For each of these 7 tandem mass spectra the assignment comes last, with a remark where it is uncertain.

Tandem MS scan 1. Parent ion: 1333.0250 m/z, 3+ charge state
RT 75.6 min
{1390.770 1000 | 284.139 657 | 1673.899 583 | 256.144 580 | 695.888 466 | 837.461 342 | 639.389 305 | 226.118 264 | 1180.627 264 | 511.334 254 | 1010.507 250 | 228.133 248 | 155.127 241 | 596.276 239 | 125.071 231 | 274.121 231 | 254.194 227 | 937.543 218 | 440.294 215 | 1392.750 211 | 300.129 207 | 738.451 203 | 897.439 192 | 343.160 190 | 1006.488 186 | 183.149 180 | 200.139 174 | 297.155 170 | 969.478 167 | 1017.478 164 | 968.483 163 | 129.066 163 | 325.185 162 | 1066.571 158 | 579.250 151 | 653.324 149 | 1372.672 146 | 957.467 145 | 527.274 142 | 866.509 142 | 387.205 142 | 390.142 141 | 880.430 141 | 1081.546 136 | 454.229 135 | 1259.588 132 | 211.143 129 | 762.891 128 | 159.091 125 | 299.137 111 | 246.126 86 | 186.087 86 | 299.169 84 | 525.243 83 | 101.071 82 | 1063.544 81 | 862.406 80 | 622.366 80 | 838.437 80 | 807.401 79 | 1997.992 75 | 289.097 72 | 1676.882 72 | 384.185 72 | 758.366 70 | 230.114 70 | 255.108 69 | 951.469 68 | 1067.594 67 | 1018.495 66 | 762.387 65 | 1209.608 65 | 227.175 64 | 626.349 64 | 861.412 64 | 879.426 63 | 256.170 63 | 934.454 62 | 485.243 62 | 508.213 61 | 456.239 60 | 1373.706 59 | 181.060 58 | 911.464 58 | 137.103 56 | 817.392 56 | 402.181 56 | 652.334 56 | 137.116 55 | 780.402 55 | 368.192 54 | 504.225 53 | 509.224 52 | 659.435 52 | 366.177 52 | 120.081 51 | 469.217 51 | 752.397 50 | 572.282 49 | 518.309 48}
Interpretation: GAGNPQASTLALQSNITQC(cam)LLGQPWPLNEAQVQASVVK(+8), probability 99%
Formula: C167[13C]6H282N48[15N]2O56S
Calculated mass: 3996.0618 Da
Precursor mass error: -2.2 ppm
Taxon: Homo sapiens
Observed mass: 3996.053 Da
Fragment ions:
mz,ion
101.07,a2
129.07,b2
137.12,y1-H2O
155.13,y1
159.09,immonium W
183.15,PL-CO internal
186.09,b3
200.14,NI-CO internal
211.14,PL internal
226.12,PQ internal
227.18,LL internal
228.13,NI internal
230.11,TQ internal
246.13,C(cam)L-CO internal
254.19,y2
256.14,PW-CO internal
256.17,y5^2
274.12,C(cam)L internal
284.14,PW internal
289.10,QC(cam) internal
297.16,PQA internal
299.17,LGQ internal
300.13,b4
325.19,PLN internal
384.19,PQAS internal
387.21,C(cam)LL internal
390.14,TQC(cam) internal
402.18,QC(cam)L internal
440.29,y4
454.23,PLNE internal
469.22,GQPW internal
508.21,b6-NH3
511.33,y5
525.24,b6
579.25,b7-NH3
596.28,b7
622.37,y6-NH3
639.39,y6
653.32,PLNEAQ internal
695.89,y13^2
738.45,y7
837.46,y15^2
866.51,y8
879.43,b10-H2O
880.43,b10-NH3
897.44,b10
937.54,y9
951.47,b11-NH3
968.48,b11
1063.54,b12-H2O
1081.55,b12
1180.63,y11
1209.61,b13
1390.77,y13
1673.90,y15

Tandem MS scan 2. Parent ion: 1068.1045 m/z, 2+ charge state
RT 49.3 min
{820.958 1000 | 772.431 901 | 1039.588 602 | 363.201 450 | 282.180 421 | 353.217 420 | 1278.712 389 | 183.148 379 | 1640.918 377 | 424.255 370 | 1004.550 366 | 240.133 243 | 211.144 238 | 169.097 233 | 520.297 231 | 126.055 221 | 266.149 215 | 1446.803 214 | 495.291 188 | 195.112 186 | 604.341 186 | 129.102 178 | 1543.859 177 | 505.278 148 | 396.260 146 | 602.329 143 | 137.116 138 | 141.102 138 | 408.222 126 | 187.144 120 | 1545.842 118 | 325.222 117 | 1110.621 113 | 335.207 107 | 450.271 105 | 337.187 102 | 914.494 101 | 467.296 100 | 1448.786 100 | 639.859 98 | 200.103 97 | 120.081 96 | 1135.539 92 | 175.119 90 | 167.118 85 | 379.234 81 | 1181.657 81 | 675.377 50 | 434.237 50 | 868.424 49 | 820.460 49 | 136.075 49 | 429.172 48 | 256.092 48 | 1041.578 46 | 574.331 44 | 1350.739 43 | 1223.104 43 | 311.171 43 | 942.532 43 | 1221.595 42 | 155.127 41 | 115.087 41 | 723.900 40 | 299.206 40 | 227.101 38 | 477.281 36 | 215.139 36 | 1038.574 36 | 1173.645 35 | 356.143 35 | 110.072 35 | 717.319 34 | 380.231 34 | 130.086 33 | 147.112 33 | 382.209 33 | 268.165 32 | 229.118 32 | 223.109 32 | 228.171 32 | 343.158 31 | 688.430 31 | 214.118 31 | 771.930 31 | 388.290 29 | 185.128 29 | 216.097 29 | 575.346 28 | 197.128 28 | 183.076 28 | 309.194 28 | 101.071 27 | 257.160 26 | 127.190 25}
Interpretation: AAPLAAPPPAPAAPPAVAPPAGPR(+10), probability 99%
Formula: C93[13C]6H157N23[15N]4O25
Calculated mass: 2134.1927 Da
Precursor mass error: +0.8 ppm
Taxon: Homo sapiens
Observed mass: 2134.194 Da
Fragment ions:
mz,ion
115.09,a2
141.10,AP-CO internal
167.12,y1-H2O
169.10,AP internal
183.15,PL-CO internal
185.13,y1
195.11,PP internal
211.14,PL internal
240.13,b3
266.15,APP internal
268.17,PAV internal
282.18,y2
311.17,APAA internal
325.22,a4
335.21,b4-H2O
337.19,AAPP internal
353.22,b4
363.20,APPP internal
396.26,a5
408.22,PAPAA internal
424.26,b5
434.24,PPAPA internal
450.27,PLAAP internal
467.30,a6
477.28,b6-H2O
495.29,b6
505.28,PPAPAA internal
574.33,b7-H2O
604.34,y6
639.86,y14^2
675.38,y7
723.90,y16^2
772.43,y17^2
820.96,y18^2
942.53,y10
1039.59,y11
1110.62,y12
1181.66,y13
1278.71,y14
1446.80,y16
1543.86,y17
1640.92,y18

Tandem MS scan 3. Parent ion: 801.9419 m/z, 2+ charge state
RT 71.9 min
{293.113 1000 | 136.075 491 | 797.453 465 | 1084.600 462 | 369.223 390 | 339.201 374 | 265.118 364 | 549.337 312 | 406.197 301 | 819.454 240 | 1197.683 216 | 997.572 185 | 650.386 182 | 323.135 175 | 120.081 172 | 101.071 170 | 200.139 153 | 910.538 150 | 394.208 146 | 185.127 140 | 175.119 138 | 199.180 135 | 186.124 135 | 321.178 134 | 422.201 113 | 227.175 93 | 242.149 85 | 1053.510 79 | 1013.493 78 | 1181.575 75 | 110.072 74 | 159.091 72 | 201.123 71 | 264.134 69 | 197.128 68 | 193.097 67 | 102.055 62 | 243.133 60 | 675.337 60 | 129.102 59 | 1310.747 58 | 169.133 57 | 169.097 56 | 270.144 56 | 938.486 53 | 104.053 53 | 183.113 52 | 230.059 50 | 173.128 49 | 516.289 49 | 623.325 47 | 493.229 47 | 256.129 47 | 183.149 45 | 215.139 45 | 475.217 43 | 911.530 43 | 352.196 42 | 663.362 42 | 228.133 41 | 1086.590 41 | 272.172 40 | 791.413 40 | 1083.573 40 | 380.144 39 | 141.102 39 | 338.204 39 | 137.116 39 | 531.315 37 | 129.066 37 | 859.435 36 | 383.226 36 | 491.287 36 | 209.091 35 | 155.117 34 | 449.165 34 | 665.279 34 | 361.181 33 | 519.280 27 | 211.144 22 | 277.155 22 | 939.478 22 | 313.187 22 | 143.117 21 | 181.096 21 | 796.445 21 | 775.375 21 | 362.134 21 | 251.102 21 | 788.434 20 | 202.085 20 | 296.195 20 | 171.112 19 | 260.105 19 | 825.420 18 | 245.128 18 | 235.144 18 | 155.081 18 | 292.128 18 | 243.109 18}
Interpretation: YEILSSIFTPIPGR(+10), probability 99%
Formula: C69[13C]6H117N13[15N]4O21
Calculated mass: 1601.8693 Da
Precursor mass error: -0.0 ppm
Taxon: Homo sapiens
Observed mass: 1601.869 Da
Fragment ions:
mz,ion
102.06,immonium E
120.08,immonium F
136.08,immonium Y
155.08,PG internal
173.13,LS-CO internal
183.11,LS-H2O internal
183.15,PI-CO internal
185.13,y1
199.18,IL-CO internal
201.12,LS internal
211.14,PI internal
215.14,EI-CO internal
227.18,IL internal
242.15,y2
243.13,EI internal
265.12,a2
293.11,b2
339.20,y3
406.20,b3
491.29,a4
519.28,b4
549.34,y5
650.39,y6
675.34,b6-H2O
797.45,y7
910.54,y8
997.57,y9
1084.60,y10
1197.68,y11

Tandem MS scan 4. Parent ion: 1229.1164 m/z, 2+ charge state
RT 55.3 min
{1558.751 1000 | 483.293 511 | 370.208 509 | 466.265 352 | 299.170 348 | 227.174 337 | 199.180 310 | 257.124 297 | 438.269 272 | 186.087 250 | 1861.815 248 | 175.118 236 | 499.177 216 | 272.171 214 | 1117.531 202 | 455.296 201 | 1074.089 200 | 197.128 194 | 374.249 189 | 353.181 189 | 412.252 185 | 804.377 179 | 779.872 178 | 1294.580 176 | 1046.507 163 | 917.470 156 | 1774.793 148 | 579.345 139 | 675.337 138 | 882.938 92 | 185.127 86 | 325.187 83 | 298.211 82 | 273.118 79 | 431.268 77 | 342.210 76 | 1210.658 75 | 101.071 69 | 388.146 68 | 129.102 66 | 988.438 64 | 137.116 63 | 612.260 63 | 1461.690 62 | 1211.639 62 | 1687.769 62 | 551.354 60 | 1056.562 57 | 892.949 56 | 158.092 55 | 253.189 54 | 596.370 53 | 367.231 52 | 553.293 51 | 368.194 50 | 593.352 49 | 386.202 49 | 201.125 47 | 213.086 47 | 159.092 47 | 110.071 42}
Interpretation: IIANALSSEPAC(cam)LAEIEED(cam)KAR, probability 30%; IIANALSSEPAC(cam)LAEIEE(cam)DKAR, probability 30%; IIANALSSEPAC(cam)LAEIEEDK(cam)AR, probability 10%
The peaks do not settle the modification site.
Observed mass: 2456.218 Da
Fragment ions for the first candidate:
mz,ion
158.09,y1-NH3
175.12,y1
185.13,IA internal
186.09,AN internal
199.18,a2
227.17,b2
257.12,ANA internal
298.21,b3
299.17,IAN internal
370.21,IANA internal
374.25,y3
386.20,NALS internal
412.25,b4
455.30,a5
466.27,b5-NH3
483.29,b5
579.35,b6-NH3
596.37,b6
675.34,y5
779.87,y13^2
804.38,y6
917.47,y7
1046.51,y8
1117.53,y9
1461.69,y12
1558.75,y13
1687.77,y14
1774.79,y15
1861.82,y16

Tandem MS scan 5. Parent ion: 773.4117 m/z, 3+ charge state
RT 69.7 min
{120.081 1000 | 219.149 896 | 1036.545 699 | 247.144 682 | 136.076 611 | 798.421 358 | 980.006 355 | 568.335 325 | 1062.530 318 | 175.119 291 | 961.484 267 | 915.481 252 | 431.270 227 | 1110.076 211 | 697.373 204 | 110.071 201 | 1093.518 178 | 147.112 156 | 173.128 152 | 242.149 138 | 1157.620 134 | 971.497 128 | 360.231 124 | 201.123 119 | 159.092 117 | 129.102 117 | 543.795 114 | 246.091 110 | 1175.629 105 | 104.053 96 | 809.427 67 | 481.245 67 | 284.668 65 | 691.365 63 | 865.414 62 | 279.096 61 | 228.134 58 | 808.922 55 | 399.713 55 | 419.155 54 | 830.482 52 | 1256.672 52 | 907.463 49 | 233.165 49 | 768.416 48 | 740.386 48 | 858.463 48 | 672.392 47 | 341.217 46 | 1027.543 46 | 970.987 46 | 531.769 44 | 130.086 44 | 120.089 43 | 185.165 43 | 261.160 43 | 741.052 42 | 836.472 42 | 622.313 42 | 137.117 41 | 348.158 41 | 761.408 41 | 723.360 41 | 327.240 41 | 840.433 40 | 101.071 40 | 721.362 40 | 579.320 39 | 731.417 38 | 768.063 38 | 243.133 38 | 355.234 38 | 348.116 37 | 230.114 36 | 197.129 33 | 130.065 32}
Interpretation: VFLENVIRDAVTYTEHAK(cam)R, probability 55%; VFLENVIRDAVTYTEH(cam)AKR, probability 15%
The peaks do not settle the modification site.
Observed mass: 2317.213 Da
Fragment ions for the first candidate:
mz,ion
110.07,immonium H
120.08,immonium F
136.08,immonium Y
173.13,VT-CO internal
175.12,y1
201.12,VT internal
219.15,a2
233.17,FL-CO internal
243.13,LE internal
247.14,b2
261.16,FL internal
284.67,y4^2
360.23,b3
399.71,y6^2
431.27,y3
481.25,y7^2
531.77,y8^2
543.80,b9^2
568.34,y4
579.32,b10^2
691.37,y17^3
697.37,y5
740.39,y18^3
798.42,y6
808.92,y13^2
809.43,y13^2 iso1
858.46,y14^2
915.48,y15^2
961.48,y7
970.99,b17-H2O^2
971.50,b17-NH3^2
980.01,b17^2
1027.54,y17-H2O^2
1036.55,y17^2
1062.53,y8
1110.08,y18^2
1157.62,b10

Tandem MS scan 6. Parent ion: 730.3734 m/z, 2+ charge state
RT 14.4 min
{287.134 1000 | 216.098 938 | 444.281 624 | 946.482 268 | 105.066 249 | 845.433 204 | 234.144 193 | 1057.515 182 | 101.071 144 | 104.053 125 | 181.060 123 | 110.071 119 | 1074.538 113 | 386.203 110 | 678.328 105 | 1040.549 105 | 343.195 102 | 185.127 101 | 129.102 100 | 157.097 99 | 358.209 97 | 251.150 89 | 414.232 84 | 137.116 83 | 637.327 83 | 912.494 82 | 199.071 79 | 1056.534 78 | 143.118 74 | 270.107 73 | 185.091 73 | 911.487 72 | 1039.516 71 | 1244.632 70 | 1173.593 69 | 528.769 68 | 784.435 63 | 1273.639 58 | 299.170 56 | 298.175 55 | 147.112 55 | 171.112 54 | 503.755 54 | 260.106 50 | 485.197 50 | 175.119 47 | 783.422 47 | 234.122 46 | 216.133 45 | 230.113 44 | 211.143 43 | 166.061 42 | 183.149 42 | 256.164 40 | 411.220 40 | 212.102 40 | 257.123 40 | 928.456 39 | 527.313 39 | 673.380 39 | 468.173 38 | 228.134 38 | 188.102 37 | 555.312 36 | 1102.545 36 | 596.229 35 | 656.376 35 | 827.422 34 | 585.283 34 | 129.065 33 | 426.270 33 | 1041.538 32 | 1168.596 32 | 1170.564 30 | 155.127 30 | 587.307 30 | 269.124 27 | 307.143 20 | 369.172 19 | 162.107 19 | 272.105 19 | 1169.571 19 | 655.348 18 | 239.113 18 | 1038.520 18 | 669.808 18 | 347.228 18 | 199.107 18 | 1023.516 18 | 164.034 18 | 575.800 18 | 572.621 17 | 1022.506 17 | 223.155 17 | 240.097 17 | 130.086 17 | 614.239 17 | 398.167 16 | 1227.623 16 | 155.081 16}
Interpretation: SQAVQTN(deam)GTQPLSK, probability 98%
Formula: C60H102N18O24
Calculated mass: 1458.7314 Da
Precursor mass error: +0.6 ppm
Taxon: Homo sapiens
Observed mass: 1458.732 Da
Fragment ions:
mz,ion
101.07,immonium Q
129.10,y1-H2O
130.09,y1-NH3
143.12,AV-CO internal
147.11,y1
171.11,AV internal
183.15,PL-CO internal
188.10,a2
199.07,b2-NH3
211.14,PL internal
212.10,QT-H2O internal
216.10,b2
216.13,y2-H2O
228.13,VQ internal
230.11,QT internal
234.14,y2
269.12,b3-H2O
270.11,b3-NH3
287.13,b3
298.18,PLS internal
299.17,QAV internal
347.23,y3
358.21,a4
369.17,b4-NH3
386.20,b4
426.27,y4-H2O
444.28,y4
528.77,y10-H2O^2
555.31,y5-NH3
587.31,y11^2
673.38,y6
827.42,y8-H2O
845.43,y8
946.48,y9
1056.53,y10-H2O
1057.52,y10-NH3
1074.54,y10
1227.62,y12-NH3

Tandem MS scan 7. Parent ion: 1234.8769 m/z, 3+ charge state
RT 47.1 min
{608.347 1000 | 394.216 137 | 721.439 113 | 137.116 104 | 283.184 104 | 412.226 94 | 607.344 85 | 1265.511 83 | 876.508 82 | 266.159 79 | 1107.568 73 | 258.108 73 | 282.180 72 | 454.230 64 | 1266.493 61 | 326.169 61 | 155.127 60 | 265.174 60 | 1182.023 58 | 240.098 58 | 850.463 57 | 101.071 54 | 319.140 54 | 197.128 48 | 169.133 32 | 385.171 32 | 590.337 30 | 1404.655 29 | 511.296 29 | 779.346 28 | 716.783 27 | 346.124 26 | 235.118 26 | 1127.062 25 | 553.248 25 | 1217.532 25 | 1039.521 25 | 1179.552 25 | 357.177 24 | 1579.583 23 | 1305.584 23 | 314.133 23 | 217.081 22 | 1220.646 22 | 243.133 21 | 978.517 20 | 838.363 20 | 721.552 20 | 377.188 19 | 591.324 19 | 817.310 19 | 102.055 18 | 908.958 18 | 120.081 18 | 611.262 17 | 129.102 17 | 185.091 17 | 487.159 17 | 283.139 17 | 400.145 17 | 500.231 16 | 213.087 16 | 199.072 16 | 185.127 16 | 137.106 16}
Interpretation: NGFPHPEPDC(cam)NPSEAASEESNSEIEQEIPVEQK(+8), probability 90%
Formula: C148[13C]6H232N40[15N]2O62S
Calculated mass: 3701.6155 Da
Precursor mass error: -1.8 ppm
Taxon: Homo sapiens
Observed mass: 3701.609 Da
Fragment ions:
mz,ion
101.07,immonium Q
102.06,immonium E
120.08,immonium F
137.12,y1-H2O
155.13,y1
169.13,PV-CO internal
185.09,PS internal
197.13,PV internal
199.07,SE-H2O internal
213.09,PD internal
217.08,SE internal
235.12,PH internal
240.10,EQ-H2O internal
243.13,EI internal
258.11,EQ internal
265.17,y2-H2O
266.16,y2-NH3
283.18,y2
314.13,PSE internal
319.14,b3
326.17,PVE internal
346.12,SEE internal
357.18,VEQ internal
385.17,PSEA internal
394.22,y3-H2O
412.23,y3
454.23,PVEQ internal
487.16,PDC(cam)N internal
500.23,EIEQ internal
511.30,y4
553.25,b5
590.34,y5-H2O
591.32,y5-NH3
608.35,y5
716.78,b13-NH3^2
721.44,y6
779.35,b7
850.46,y7
978.52,y8
1107.57,y9
1220.65,y10
1265.51,b11

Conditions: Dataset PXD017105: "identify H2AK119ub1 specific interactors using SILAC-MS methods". The analysed material came from Homo sapiens. SILAC-labelled 293T nuclear extract; pull-down with biotinylated H2A or H2AK119ub1 mononucleosomes on streptavidin beads; light and heavy eluates combined, in-gel digested; nano-LC-MS/MS on Easy nLC 1000 with Q Exactive. Recorded for this sample: strain: HEK293T; material: nuclear extract pull-down; extract: mononucleosome pull-down, in-gel digest; bait: H2AK119ub1 mononucleosome and unmodified H2A mononucleosome mixed. Protease: trypsin. Recorded with HCD fragmentation (instrument: Q Exactive).